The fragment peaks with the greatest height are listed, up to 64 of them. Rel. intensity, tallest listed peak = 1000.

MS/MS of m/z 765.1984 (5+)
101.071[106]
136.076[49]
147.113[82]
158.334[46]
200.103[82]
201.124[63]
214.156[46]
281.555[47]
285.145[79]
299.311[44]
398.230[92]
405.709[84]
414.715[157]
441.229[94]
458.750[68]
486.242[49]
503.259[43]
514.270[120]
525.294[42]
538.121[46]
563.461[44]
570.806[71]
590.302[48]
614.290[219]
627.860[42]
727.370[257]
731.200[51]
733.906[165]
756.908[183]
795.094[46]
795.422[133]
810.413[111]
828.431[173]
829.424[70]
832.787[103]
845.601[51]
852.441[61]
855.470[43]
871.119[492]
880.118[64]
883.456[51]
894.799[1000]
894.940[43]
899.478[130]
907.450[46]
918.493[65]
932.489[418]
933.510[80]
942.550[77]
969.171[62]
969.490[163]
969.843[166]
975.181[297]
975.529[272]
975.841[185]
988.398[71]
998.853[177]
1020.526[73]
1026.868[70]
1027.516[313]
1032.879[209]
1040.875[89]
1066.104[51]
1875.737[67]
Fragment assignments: y1 at 147.113; y8 at 918.493; y23(3+) at 795.094; y24(3+) at 832.787; y25(3+) at 871.119; y26(3+) at 894.799; y27(3+) at 932.489; y28(3+) at 975.181; y29(3+) at 998.853; b5 at 614.290; b6 at 727.370; b7 at 828.431; b7(2+) at 414.715; b9 at 1027.516; b9(2+) at 514.270; b10(2+) at 570.806; b26(3+) at 907.450; b7-18 at 810.413; b7-18(2+) at 405.709; b8-18(2+) at 441.229; int. AQ at 200.103; int. SL at 201.124; Imm-Q at 101.071
Candidate: DRVDQLTAQLADLAARGEGESPQARALASQLQDSLK
ID confidence: fairly confident
Modifications: none
Calculated monoisotopic mass: 3820.9668 Da
Precursor mass error: -2.9 ppm
Protein match: Vinculin (VCL, P18206)
Position in protein: 546-581
Precursor neutral mass: 3820.956 Da
Order not shown by the fragments: D1-Q5, A14-A26, L27-A28, S29-L35

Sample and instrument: Sample species: Homo sapiens. The fragmentation method was HCD.